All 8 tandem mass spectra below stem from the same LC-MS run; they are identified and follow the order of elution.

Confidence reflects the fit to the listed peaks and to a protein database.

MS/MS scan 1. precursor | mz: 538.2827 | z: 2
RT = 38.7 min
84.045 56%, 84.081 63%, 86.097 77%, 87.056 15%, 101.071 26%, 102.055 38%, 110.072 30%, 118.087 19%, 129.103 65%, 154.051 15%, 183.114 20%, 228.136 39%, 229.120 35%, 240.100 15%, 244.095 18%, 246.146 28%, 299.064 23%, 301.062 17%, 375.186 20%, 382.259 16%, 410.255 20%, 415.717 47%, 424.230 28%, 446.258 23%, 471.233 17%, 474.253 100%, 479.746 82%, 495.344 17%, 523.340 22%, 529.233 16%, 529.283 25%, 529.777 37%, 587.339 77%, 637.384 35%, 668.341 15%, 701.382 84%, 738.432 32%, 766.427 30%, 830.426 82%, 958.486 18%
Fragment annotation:
y1	118.087
y2	246.146
b3	375.186
b4	474.253
b5	587.339
b6	701.382
b7	830.426
b7++	415.717
b8	958.486
b8++	479.746
y2-H2O	228.136
y2-NH3	229.120
b4-CH4SO	410.255
b5-CH4SO	523.340
b6-CH4SO	637.384
b7-CH4SO	766.427
b8-NH3++	471.233
a4	446.258
prec-H2O++	529.283
prec-NH3++	529.777
int NE	244.095
immonium E-H2O	84.045
immonium L/I	86.097
immonium N	87.056
immonium Q	101.071
immonium E	102.055
Candidate peptides:
1) RM[+15.9949]AVLNEQV [0.99]
Modified residues: oxidation on M2; Share of listed intensity explained: 74%; Source protein: Nuclear autoantigenic sperm protein (NASP, P49321); Protein's organism: Homo sapiens

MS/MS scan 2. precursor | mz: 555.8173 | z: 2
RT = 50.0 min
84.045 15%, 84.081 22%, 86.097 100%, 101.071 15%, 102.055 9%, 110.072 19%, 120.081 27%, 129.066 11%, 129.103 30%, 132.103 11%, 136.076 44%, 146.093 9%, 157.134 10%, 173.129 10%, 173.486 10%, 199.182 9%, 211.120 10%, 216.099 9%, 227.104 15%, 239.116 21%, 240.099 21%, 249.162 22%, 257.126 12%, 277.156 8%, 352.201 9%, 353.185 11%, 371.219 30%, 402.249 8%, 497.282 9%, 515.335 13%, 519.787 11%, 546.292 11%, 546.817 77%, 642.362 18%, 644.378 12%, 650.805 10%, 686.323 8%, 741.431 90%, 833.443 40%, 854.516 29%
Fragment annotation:
y3	402.249
y4	515.335
y5	644.378
y6	741.431
y6++	371.219
y7	854.516
b2	257.126
b8++	497.282
b2-H2O	239.116
b2-NH3	240.099
b3-H2O	352.201
b3-NH3	353.185
a1	101.071
prec-H2O++	546.817
int PE	227.104
immonium E-H2O	84.045
immonium L/I	86.097
immonium E	102.055
Candidate peptides:
1) QQLPEIQRV [0.99]
Modified residues: none; Share of listed intensity explained: 58%; Source protein: Putative ATP-dependent RNA helicase DHX57 (DHX57, Q6P158); Protein's organism: Homo sapiens

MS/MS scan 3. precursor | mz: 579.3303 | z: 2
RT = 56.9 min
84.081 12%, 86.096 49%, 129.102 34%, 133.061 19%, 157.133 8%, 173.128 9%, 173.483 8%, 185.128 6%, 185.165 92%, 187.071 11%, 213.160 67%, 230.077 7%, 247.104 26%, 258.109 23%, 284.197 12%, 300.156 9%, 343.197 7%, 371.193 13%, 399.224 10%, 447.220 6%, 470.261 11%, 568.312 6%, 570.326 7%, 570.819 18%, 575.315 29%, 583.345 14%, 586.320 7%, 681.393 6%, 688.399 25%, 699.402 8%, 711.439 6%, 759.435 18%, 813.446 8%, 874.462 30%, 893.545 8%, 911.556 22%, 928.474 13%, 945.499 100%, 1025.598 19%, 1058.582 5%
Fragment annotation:
y1	133.061
y2	247.104
y4	447.220
y5	575.315
y6	688.399
y7	759.435
y8	874.462
y9	945.499
y10	1058.582
b2	213.160
b3	284.197
b4	399.224
b5	470.261
b6	583.345
b7	711.439
b9	911.556
b10	1025.598
y2-NH3	230.077
y9-NH3	928.474
b9-H2O	893.545
a2	185.165
prec-H2O++	570.326
prec-NH3++	570.819
int LA-CO	157.133
int LA	185.128
int AD	187.071
int ADA	258.109
int LAD	300.156
int LADA	371.193
immonium K-NH3	84.081
immonium L/I	86.096
Candidate peptides:
1) VLADALKSINN [0.99]
Modified residues: none; Share of listed intensity explained: 88%; Source protein: Small ribosomal subunit protein uS8 (RPS15A, P62244); Protein's organism: Homo sapiens

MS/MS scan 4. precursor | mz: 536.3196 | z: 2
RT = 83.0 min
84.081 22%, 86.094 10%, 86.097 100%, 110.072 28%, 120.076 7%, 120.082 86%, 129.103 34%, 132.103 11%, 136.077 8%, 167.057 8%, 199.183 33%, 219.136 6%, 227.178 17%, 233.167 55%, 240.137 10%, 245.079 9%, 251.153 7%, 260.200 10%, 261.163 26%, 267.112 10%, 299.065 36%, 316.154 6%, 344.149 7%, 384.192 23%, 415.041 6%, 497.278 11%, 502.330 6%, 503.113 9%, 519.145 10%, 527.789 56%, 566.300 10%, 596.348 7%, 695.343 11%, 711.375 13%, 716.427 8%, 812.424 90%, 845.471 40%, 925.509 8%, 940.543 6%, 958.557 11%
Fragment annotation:
y1	132.103
y2	260.200
y4	502.330
y6	716.427
y7	845.471
y8	958.557
b2	227.178
b8	940.543
a2	199.183
int EDV	344.149
immonium K-NH3	84.081
immonium L/I	86.097
Candidate peptides:
1) LLEDVIEKI [0.95]
Modified residues: none; Share of listed intensity explained: 31%; Source protein: ATP-dependent DNA/RNA helicase DHX36 (DHX36, Q9H2U1); Protein's organism: Homo sapiens
Probably mixed in: FLTDVLHEV/2 at m/z 536.79, with b2 261.163, y3 384.192, y4 497.278, y5 596.348, y6 711.375, y7 812.424, y8 925.509

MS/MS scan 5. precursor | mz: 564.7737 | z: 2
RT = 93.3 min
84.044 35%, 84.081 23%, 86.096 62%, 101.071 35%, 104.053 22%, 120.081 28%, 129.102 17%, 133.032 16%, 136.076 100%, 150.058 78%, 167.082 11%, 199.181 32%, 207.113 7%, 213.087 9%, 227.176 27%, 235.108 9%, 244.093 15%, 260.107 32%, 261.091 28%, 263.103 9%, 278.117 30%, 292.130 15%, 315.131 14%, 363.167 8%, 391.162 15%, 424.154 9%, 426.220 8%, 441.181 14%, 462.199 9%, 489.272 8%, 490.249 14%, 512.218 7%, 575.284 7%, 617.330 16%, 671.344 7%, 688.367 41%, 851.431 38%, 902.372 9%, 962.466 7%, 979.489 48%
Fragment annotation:
y1	150.058
y2	278.117
y3	441.181
y4	512.218
y7	902.372
b2	227.176
b4	489.272
b5	617.330
b6	688.367
b7	851.431
b8	979.489
y2-H2O	260.107
y2-NH3	261.091
y3-NH3	424.154
b6-NH3	671.344
b8-NH3	962.466
a2	199.181
int AY-CO	207.113
int AY	235.108
int DQ	244.093
int FD	263.103
int YQ	292.130
int DQA	315.131
int QAY	363.167
int FDQ	391.162
int FDQA	462.199
immonium Q-NH3	84.044
immonium L/I	86.096
immonium Q	101.071
immonium M	104.053
immonium F	120.081
immonium Y	136.076
Candidate peptides:
1) LLFDQAYQM [0.99]
Modified residues: none; Share of listed intensity explained: 89%; Source protein: ATPase family AAA domain-containing protein 2 (ATAD2, Q6PL18); Protein's organism: Homo sapiens

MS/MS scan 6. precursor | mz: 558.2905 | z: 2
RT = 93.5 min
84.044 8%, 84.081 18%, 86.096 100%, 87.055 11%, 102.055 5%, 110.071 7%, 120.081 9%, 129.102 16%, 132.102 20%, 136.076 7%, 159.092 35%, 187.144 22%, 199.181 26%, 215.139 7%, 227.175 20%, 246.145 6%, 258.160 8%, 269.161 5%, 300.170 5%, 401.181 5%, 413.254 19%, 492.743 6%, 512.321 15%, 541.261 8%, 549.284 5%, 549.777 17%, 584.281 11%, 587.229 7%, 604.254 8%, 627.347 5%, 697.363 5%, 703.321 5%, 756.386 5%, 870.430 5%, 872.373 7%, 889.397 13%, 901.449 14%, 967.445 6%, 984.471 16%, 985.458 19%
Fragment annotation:
y1	132.102
y2	246.145
y5	604.254
y6	703.321
y7	889.397
b2	227.175
b3	413.254
b4	512.321
b5	627.347
b6	756.386
b7	870.430
b8	984.471
y5-NH3	587.229
y7-NH3	872.373
y8-NH3	985.458
b8-NH3	967.445
a2	199.181
prec-H2O++	549.284
prec-NH3++	549.777
int LW	300.170
int WVD	401.181
immonium E-H2O	84.044
immonium L/I	86.096
immonium N	87.055
immonium E	102.055
immonium W	159.092
Candidate peptides:
1) ILWVDENNL [0.99]
Modified residues: none; Share of listed intensity explained: 73%; Source protein: Alkyldihydroxyacetonephosphate synthase, peroxisomal (AGPS, O00116); Protein's organism: Homo sapiens

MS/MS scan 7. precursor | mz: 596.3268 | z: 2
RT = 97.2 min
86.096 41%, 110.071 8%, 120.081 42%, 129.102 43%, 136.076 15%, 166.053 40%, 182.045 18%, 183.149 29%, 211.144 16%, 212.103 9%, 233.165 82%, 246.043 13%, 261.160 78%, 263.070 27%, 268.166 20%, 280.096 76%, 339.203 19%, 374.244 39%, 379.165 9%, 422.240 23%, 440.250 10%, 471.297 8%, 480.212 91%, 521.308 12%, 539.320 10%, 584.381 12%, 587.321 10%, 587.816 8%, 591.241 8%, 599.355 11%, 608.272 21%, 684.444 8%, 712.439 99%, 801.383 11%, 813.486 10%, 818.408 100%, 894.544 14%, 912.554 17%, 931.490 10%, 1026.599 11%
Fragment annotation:
y1	166.053
y2	280.096
y3	379.165
y4	480.212
y6	608.272
y8	818.408
y9	931.490
b2	261.160
b3	374.244
b4	471.297
b5	584.381
b7	712.439
b8	813.486
b9	912.554
b10	1026.599
y2-NH3	263.070
y6-NH3	591.241
y8-NH3	801.383
b9-H2O	894.544
a2	233.165
a7	684.444
prec-H2O++	587.321
prec-NH3++	587.816
int LP-CO	183.149
int LP	211.144
int PIG	268.166
int PIGA	339.203
int PIGAT	440.250
int PIGATV	539.320
immonium L/I	86.096
immonium F	120.081
Candidate peptides:
1) FILPIGATVNM[+15.9949] [0.99]
Modified residues: oxidation on M11; Share of listed intensity explained: 86%

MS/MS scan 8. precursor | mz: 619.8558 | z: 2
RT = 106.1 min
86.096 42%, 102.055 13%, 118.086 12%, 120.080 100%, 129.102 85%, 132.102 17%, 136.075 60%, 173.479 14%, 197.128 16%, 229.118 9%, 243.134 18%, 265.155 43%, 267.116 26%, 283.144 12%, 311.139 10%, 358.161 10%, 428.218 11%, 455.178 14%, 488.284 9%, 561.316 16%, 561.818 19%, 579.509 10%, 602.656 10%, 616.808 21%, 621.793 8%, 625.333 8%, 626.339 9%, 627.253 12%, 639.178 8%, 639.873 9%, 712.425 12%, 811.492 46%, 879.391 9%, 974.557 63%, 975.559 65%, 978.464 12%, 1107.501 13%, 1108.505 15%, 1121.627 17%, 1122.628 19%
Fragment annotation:
y1	118.086
y2	265.155
y3	428.218
b6	712.425
b7	811.492
b8	974.557
b9	1121.627
b9++	561.316
int DL	229.118
int LE	243.134
int YF-CO	283.144
int YF	311.139
int LED	358.161
immonium L/I	86.096
immonium E	102.055
immonium F	120.080
immonium Y	136.075
b9++ M+1	561.818
b8 M+1	975.559
b9 M+1	1122.628
Candidate peptides:
1) KLLEDLVYFV [0.90]
Modified residues: none; Share of listed intensity explained: 65%; Source protein: Inositol 1,4,5-trisphosphate-gated calcium channel ITPR1 (ITPR1, Q14643); Protein's organism: Homo sapiens

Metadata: The analysed material came from Homo sapiens. Conditions of this sample: run type: fraction series; strain: SK-N-MC expressing HLA-A*02:01; material: cells; health: Ewing sarcoma; treatment: interferon gamma; dose: 100 IU/mL; time: 24 h; extract: HLA class I peptides (bb7.2 immunoprecipitation); fraction: 7. No protease step here; the peptides were measured undigested. The measurements used Orbitrap Fusion as the mass spectrometer and HCD for fragmentation.